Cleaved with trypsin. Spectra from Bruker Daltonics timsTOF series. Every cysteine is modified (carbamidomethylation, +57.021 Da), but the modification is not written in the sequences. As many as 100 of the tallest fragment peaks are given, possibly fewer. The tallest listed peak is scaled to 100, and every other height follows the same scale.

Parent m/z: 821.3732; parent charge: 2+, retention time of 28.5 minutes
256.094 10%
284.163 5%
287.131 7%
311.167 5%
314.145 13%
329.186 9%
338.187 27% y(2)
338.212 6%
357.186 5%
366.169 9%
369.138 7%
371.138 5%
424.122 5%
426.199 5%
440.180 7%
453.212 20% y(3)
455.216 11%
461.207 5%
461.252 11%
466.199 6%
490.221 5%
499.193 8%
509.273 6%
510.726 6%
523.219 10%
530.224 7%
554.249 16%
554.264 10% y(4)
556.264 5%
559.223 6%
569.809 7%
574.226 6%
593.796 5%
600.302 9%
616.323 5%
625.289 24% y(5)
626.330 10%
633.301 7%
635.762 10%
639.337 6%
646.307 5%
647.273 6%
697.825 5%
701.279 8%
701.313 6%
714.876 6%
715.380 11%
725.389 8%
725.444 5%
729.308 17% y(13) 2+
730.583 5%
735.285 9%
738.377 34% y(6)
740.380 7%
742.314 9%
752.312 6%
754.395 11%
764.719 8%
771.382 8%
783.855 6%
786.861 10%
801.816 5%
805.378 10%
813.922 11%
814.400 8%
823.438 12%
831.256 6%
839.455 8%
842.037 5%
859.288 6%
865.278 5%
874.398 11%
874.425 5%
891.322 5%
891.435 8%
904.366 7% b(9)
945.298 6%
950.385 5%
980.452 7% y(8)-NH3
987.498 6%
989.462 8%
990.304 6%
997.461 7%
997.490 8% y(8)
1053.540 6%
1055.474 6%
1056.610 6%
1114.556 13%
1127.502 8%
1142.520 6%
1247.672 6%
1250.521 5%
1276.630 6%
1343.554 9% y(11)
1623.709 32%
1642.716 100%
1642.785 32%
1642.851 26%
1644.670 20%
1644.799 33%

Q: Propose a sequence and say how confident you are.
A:
  ALGGGCECVLATDYR 99%

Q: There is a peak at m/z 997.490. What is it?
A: What appears at m/z 997.490 is y(8), namely the last 8 residues (CVLATDYR), charge 1+.

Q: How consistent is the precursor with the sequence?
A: theoretical_mz=821.3716; error=+1.9 ppm.